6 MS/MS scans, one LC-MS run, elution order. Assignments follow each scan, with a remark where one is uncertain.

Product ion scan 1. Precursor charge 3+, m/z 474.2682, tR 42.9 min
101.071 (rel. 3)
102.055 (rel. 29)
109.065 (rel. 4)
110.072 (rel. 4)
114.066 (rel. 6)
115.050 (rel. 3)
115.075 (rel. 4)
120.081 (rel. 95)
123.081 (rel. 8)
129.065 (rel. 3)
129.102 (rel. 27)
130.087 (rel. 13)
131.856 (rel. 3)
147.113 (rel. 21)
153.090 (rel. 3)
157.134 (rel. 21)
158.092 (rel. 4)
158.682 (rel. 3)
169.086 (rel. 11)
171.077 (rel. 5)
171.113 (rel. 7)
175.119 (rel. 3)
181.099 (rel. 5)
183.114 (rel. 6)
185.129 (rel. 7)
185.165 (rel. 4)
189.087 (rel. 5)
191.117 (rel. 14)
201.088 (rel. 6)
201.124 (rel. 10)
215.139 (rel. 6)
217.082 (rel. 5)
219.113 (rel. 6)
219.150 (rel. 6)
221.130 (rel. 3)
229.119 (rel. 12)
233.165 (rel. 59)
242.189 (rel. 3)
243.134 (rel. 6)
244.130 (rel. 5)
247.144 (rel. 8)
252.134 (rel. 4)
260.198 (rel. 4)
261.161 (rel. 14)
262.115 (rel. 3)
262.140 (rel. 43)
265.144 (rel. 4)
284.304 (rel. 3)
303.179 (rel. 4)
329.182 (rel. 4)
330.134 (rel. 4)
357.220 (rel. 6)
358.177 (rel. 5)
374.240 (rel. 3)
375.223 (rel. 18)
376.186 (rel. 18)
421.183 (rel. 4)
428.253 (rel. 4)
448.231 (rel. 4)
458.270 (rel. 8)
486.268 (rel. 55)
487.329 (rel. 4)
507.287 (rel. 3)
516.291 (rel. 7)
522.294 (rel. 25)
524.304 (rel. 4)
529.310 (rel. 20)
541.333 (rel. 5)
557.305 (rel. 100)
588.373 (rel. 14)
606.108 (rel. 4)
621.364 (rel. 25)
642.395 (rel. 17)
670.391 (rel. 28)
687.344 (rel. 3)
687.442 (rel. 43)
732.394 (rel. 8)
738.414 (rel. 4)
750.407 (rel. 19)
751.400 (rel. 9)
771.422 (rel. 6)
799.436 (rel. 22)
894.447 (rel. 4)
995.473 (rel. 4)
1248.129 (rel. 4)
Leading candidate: RLSEAIEVFIDK at M+1
ID confidence: secure
Monoisotopic mass: 1418.7769 Da; Intensity explained: 74%
Peaks accounted for:
102.055,imm(E)
120.081,imm(F)
129.102,y1-18
130.087,y1-17
147.113,y1
157.134,internal-AI-28
183.114,internal-LS-18
185.129,internal-AI
189.087,internal-SE-28
201.088,internal-EA
201.124,internal-LS
215.139,internal-IE-28
217.082,internal-SE
219.150,internal-VF-28
229.119,internal-EV
233.165,internal-FI-28
243.134,internal-IE
244.130,y2-18
247.144,internal-VF
261.161,internal-FI
262.140,y2
357.220,b3
358.177,internal-EVF-18
375.223,y3
376.186,internal-EVF
458.270,a4
486.268,b4
522.294,y4
529.310,a5
557.305,b5
621.364,y5
642.395,a6
670.391,b6
732.394,y6-18
750.407,y6
799.436,b7

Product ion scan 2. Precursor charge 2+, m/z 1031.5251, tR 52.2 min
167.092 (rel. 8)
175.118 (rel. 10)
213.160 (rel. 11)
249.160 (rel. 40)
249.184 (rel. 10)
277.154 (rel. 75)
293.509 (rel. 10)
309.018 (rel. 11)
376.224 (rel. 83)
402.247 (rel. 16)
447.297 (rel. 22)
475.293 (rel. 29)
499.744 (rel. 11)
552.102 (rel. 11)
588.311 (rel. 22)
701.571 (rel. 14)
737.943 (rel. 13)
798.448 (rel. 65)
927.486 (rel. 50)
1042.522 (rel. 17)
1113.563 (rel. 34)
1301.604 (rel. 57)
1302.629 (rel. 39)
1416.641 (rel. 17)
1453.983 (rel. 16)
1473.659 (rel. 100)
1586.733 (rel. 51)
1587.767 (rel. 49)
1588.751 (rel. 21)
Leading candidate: YIVVLGDGMADEPIGELGGR at M+1
ID confidence: secure
Monoisotopic mass: 2060.0248 Da; Intensity explained: 77%
Peaks accounted for:
175.118,y1
213.160,internal-IV
249.160,a2
277.154,b2
376.224,b3
402.247,y4
447.297,a4
475.293,b4
588.311,y6
798.448,y8
927.486,y9
1042.522,y10
1113.563,y11
1301.604,y13
1416.641,y14
1473.659,y15
1586.733,y16

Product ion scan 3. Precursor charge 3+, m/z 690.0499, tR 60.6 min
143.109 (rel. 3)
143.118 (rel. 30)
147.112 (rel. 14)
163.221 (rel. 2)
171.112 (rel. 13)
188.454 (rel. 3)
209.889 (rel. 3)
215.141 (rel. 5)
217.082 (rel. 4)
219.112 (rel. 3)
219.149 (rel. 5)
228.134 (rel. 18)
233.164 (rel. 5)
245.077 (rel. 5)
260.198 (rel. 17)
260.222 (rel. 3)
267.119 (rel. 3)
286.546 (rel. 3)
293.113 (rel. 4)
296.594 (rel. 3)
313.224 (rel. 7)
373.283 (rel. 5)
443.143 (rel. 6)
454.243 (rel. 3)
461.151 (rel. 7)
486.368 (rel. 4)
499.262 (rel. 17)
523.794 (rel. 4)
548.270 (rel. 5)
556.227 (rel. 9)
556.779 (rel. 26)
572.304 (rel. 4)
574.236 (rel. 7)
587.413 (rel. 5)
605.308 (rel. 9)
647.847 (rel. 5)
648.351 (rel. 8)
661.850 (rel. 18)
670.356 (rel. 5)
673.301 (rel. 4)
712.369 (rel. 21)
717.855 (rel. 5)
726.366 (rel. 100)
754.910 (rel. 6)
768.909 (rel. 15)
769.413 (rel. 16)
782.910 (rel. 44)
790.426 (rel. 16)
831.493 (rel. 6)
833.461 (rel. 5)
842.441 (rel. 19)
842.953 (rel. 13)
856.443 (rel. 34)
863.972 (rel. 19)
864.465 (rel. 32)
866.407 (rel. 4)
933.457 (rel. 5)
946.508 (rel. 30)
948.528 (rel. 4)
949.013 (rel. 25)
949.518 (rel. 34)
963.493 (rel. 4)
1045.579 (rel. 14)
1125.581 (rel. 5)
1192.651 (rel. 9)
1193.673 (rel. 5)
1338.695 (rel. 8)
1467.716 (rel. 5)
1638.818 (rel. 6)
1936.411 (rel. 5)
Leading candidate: GLGLFANIRPAYLYEELK at M+1
ID confidence: probable
Monoisotopic mass: 2066.1201 Da; Intensity explained: 22%
Peaks accounted for:
143.118,a2
147.112,y1
171.112,b2
228.134,b3
260.198,y2
754.910,y12^2+
790.426,y13^2+
949.013,y16^2+
949.518,y16^2+ 13C
1125.581,y9

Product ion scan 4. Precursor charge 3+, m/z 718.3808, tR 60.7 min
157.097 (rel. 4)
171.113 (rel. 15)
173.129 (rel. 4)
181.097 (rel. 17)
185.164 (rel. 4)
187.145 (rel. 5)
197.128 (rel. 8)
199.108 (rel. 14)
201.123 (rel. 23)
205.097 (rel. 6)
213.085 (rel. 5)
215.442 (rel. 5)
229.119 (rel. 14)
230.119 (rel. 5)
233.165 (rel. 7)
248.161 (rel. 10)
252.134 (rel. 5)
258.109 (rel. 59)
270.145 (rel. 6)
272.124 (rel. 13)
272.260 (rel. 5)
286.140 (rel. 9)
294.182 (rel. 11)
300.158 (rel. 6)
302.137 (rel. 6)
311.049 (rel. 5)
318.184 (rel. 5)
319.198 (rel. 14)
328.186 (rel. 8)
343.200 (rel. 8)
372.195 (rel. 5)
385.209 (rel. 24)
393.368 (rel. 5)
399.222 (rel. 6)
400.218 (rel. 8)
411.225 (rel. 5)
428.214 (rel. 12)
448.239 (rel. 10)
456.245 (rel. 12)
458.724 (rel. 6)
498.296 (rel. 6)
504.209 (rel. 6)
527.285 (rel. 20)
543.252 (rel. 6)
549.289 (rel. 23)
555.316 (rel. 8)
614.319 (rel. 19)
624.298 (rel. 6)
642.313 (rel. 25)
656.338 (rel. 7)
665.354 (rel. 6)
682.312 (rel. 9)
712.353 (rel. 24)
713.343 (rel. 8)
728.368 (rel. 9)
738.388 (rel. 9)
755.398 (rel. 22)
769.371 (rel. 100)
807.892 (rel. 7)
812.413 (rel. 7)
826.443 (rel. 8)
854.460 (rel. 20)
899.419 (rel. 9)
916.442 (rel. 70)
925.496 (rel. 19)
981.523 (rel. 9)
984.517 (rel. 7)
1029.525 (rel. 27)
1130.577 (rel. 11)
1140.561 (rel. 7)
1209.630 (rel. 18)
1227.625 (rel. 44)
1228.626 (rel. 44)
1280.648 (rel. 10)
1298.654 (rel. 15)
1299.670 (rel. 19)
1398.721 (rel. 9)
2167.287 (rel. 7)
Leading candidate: AADLGVDIVAPTLFGYTEATK at M+1
ID confidence: secure
Monoisotopic mass: 2151.1100 Da; Intensity explained: 77%
Peaks accounted for:
157.097,internal-GV
171.113,internal-LG
181.097,internal-PT-18
199.108,internal-PT
201.123,internal-DL-28
205.097,internal-FG
229.119,internal-DL
248.161,y2
252.134,internal-APT-18
258.109,b3
270.145,internal-APT
272.124,internal-GVD
286.140,internal-DLG
300.158,internal-ADL
302.137,internal-TEA
318.184,internal-LFG
319.198,y3
328.186,internal-VDI
385.209,internal-DLGV
399.222,internal-DIVA
400.218,a5
428.214,b5
448.239,y4
458.724,y8^2+
527.285,b6
549.289,y5
614.319,y11^2+
624.298,b7-18
642.313,b7
712.353,y6
755.398,b8
769.371,y7
854.460,b9
899.419,y8-17
916.442,y8
925.496,b10
1029.525,y9
1130.577,y10
1209.630,y11-18
1227.625,y11
1228.626,y11 13C
1280.648,y12-18
1298.654,y12

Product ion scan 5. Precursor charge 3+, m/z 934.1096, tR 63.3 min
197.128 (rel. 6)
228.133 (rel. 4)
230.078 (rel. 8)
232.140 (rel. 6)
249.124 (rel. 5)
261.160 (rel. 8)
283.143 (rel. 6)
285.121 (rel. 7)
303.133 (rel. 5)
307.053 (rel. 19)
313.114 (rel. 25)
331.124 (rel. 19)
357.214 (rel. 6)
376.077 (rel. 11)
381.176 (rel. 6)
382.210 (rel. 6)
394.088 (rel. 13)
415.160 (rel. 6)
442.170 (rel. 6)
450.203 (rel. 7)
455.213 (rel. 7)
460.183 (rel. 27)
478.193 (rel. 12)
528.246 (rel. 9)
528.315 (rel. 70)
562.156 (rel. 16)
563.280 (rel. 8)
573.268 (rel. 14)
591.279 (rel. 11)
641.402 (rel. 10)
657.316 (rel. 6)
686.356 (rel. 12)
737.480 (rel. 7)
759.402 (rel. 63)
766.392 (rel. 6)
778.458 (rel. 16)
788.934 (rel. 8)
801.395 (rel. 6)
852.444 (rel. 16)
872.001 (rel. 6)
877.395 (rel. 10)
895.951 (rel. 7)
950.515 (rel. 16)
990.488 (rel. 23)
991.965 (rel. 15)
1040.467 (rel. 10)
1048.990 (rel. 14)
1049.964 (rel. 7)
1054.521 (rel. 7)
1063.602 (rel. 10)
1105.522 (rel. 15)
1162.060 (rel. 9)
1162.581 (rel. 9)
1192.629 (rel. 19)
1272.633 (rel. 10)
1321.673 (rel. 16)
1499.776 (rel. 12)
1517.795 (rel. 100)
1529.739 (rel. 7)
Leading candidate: DGGTFLLNC[+57.0215]SW[+31.9898]PVEEIGDHLPGQVK
ID confidence: favoured
Peaks accounted for:
197.128,internal-PV
228.133,internal-LN
230.078,b3
249.124,internal-TF
261.160,internal-FL
283.143,internal-PGQ
303.133,a4
313.114,b4-18
331.124,b4
357.214,y3-17
382.210,internal-PGQV
455.213,internal-PVEE
460.183,b5-18
478.193,b5
528.315,y5
563.280,a6
573.268,b6-18
591.279,b6
641.402,y6
686.356,b7-18
759.402,y14^2+
778.458,y7
950.515,y9
991.965,y17^2+
1040.467,y18-17^2+
1048.990,y18^2+
1063.602,y10
1105.522,y19^2+
1162.060,y20^2+
1192.629,y11
1321.673,y12
1499.776,y14-18
1517.795,y14

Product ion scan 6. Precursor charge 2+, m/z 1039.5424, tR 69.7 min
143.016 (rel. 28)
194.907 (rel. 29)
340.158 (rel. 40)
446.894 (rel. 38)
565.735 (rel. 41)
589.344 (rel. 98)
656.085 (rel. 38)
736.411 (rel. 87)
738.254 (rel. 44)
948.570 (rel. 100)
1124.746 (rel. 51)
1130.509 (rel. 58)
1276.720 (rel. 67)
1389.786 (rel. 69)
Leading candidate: SDFPNQIN[+0.9840]NVLVFPGIFR
ID confidence: uncertain
Runners-up: SDFPNQINN[+0.9840]VLVFPGIFR [outside chance]
The peaks do not settle the modification site.
Peaks accounted for for the first candidate:
340.158,internal-PNQ
589.344,y5
736.411,y6
948.570,y8
1130.509,b10
1389.786,y12

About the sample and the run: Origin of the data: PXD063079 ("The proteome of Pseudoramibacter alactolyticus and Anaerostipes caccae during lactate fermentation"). The study's record names Anaerostipes caccae and Pseudoramibacter alactolyticus. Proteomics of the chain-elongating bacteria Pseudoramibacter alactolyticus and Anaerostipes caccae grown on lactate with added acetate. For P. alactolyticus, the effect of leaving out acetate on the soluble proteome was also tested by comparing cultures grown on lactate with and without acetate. Proteins were subjected to digestion with trypsin. Peptides were fragmented with HCD and the spectra were recorded on Q Exactive.